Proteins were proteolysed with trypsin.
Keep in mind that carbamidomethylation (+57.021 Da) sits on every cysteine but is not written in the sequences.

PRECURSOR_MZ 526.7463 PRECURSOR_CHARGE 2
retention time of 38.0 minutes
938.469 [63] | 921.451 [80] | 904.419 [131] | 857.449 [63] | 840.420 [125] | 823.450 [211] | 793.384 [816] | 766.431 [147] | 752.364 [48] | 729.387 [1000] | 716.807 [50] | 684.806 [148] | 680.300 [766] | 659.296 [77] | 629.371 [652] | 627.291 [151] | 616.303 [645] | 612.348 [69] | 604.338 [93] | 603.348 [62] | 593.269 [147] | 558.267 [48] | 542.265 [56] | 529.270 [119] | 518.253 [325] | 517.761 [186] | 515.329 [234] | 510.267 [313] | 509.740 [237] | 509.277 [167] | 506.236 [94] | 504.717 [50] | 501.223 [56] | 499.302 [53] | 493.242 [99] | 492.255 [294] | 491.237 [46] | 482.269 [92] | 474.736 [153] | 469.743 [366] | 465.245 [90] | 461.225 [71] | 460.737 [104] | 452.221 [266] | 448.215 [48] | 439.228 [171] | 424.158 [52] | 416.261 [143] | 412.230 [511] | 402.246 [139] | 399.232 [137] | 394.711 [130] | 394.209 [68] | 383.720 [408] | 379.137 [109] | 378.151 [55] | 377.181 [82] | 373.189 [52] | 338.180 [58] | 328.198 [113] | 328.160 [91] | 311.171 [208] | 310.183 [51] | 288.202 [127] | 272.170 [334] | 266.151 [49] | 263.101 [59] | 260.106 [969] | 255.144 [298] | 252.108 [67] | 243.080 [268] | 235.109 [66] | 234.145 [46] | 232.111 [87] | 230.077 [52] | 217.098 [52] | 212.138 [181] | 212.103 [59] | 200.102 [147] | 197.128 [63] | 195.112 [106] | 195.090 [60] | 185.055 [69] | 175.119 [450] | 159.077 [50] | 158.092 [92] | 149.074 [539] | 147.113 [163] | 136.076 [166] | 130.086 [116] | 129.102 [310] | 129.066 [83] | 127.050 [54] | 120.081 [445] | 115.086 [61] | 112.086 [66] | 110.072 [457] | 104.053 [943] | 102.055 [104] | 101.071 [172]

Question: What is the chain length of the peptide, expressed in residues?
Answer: It has 9 residues.

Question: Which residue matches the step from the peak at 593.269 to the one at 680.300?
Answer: The peaks are 87.031 apart, matching serine (S) with residue mass 87.032.

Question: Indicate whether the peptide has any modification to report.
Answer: Yes, list oxidation on M7.

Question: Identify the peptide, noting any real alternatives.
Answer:
#1 MQISSSM[Oxidation]PR - 99%

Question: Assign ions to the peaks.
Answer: 101.071 Imm-Q, 104.053 Imm-M, 112.086 Imm-R-NH3, 158.092 y(1)-NH3, 175.119 y(1), 232.111 a(2), 243.080 b(2)-NH3, 255.144 y(2)-NH3, 260.106 b(2), 272.170 y(2), 373.189 b(3), 452.221 y(8)-H2O++, 461.225 y(8)++, 506.236 y(4), 529.270 y(5)-CH4SO, 593.269 y(5), 616.303 y(6)-CH4SO, 680.300 y(6), 729.387 y(7)-CH4SO, 793.384 y(7), 857.449 y(8)-CH4SO, 904.419 y(8)-NH3, 921.451 y(8)